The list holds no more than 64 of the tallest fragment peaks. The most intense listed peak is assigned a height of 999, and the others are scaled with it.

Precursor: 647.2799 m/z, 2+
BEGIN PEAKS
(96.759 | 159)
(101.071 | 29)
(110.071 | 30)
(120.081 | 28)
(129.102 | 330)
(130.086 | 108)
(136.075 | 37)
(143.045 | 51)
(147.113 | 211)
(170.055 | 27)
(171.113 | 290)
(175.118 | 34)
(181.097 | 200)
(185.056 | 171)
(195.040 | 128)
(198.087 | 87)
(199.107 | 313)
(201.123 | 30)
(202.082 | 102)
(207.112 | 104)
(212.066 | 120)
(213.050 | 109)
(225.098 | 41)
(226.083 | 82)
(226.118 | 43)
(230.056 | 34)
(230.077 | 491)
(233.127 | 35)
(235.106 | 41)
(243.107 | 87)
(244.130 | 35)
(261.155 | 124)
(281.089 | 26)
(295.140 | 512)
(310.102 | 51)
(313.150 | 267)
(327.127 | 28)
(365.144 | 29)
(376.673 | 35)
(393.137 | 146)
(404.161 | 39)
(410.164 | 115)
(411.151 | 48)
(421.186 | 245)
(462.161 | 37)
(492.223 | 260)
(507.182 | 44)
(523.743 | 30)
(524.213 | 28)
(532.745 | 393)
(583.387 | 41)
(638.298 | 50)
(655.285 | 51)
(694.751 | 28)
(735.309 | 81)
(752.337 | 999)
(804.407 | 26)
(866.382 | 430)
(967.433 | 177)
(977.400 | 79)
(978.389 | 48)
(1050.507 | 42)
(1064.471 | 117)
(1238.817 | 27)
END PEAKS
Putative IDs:
* DNPTNPYAC(cam)NK - 0.99
Modified residues: carbamidomethylation on C9; Chemical formula: C53H80N16O20S; Matched intensity: 78%; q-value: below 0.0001; Protein: IMS import disulfide relay-system CHCH-CHCH-like Cx9C domain-containing protein (TRIADDRAFT_63656, B3RP73); Neutral mass: 1292.545 Da
Fragment matches: 752.337 -> y6, 295.140 -> internal NPT-H2O, 230.077 -> b2, 866.382 -> y7, 532.745 -> y9^2+, 129.102 -> y1-H2O, 199.107 -> internal PT, 171.113 -> internal PT-CO, 313.150 -> internal NPT, 492.223 -> y4, 421.186 -> y3, 147.113 -> y1, 181.097 -> internal PT-H2O, 967.433 -> y8, 261.155 -> y2, 212.066 -> b2-H2O, 410.164 -> b4-H2O, 213.050 -> b2-NH3, 130.086 -> y1-NH3, 207.112 -> internal YA-CO, 202.082 -> a2, 735.309 -> y6-NH3, 310.102 -> b3-NH3, 655.285 -> y5, 411.151 -> b4-NH3, 235.106 -> internal YA, 404.161 -> y3-NH3, 136.075 -> imm. Y, 376.673 -> y6^2+, 244.130 -> y2-NH3, 523.743 -> y9-H2O^2+, 327.127 -> b3, 524.213 -> b5-H2O

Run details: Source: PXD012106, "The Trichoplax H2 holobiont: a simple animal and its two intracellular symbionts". The origin of the sample is Trichoplax sp. H2. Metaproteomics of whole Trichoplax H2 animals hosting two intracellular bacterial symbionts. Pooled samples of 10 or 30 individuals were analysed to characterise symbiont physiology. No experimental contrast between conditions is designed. The sample: material: whole animals. Digest: trypsin. The measurements used Q Exactive as the mass spectrometer and HCD for fragmentation.